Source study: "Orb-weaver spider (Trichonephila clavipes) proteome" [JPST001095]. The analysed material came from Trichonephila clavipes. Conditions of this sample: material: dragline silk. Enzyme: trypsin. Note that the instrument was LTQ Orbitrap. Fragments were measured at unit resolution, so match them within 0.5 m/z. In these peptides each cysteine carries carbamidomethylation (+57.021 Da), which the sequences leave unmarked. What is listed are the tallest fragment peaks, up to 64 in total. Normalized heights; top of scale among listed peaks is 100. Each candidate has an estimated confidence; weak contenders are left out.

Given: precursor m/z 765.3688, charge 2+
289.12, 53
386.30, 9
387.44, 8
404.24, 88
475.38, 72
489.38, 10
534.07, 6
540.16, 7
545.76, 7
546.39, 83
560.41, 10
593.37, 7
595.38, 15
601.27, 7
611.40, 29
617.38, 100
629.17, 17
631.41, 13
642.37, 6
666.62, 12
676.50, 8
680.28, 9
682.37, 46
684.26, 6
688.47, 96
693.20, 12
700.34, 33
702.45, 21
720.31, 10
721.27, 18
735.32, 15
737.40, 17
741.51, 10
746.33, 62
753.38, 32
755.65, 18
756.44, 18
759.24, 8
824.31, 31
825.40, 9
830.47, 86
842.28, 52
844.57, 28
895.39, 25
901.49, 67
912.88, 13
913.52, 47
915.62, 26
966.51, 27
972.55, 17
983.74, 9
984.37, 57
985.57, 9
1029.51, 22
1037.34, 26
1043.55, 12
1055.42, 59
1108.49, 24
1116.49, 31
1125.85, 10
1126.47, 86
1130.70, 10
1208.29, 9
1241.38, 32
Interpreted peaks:
* 289.12 = y3
* 386.30 = a5 or y4-H2O
* 404.24 = y4
* 475.38 = y5
* 540.16 = b7-H2O
* 546.39 = y6
* 601.27 = a8
* 611.40 = b8-H2O
* 617.38 = y7
* 629.17 = b8
* 680.28 = y17++
* 682.37 = b9-H2O
* 688.47 = y8
* 700.34 = b9
* 753.38 = b10-H2O
* 756.44 = precursor-H2O++
* 759.24 = y9
* 830.47 = y10
* 842.28 = b11
* 895.39 = b12-H2O
* 901.49 = y11
* 913.52 = b12
* 966.51 = b13-H2O
* 972.55 = y12
* 984.37 = b13
* 1029.51 = y13
* 1055.42 = b14
* 1108.49 = b15-H2O
* 1116.49 = y14
* 1126.47 = b15
* 1241.38 = b16
Interpretation: GLGGESGAAAAAAAADGGR (high, 99%)
Modified residues: none
Chemical formula: C60H100N22O25
Monoisotopic mass: 1528.7230 Da
Precursor mass error: +0.0 ppm
Matched intensity: 73%
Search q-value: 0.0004
Protein match: Major ampullate spidroin 3B variant 2 (MaSp3B2, A0A8X7BMF5)
Protein positions: 1569-1587
Order not fixed by the main ion series: G1-L2, G3-E5, G17-R19